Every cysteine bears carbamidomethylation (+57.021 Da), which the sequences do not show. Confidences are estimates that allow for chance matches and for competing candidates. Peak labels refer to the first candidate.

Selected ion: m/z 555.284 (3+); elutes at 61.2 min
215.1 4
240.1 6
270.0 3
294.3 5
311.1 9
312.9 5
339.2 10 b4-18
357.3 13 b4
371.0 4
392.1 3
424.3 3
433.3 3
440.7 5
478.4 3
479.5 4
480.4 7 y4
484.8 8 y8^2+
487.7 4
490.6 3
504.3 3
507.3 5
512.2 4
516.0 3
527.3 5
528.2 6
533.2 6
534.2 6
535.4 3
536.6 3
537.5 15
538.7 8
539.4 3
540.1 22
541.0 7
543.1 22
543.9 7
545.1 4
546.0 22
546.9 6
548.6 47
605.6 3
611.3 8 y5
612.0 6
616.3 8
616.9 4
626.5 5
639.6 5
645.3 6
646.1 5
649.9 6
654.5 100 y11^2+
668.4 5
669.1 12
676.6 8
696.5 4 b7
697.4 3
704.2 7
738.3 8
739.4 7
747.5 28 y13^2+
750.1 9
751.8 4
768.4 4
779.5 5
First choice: GLSVPELTQQMFDAK
Match confidence: 99%
Formula: C73H118N18O24S; Monoisotopic mass: 1662.8287 Da; Bond coverage: 5 of 14; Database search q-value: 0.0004; Source protein: Tubulin beta chain (TB927.1.2330, Q4GYY6); Measured neutral mass: 1662.830 Da

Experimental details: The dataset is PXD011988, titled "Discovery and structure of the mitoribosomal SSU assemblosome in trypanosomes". Sample source (organism): Trypanosoma brucei brucei TREU927. Reduction (TCEP), alkylation (iodoacetamide), Lys-C and trypsin digestion, Sep-Pak tC18 cleanup; LC-MS/MS on LTQ Orbitrap Elite, 120,000 resolution MS1, ion trap fragmentation. Sample details: strain: TREU927; material: affinity-purified mitoribosomal small subunit assembly intermediate. The protease used was trypsin. The instrument in this experiment was LTQ Orbitrap Elite. Fragment tolerance: 0.5 m/z.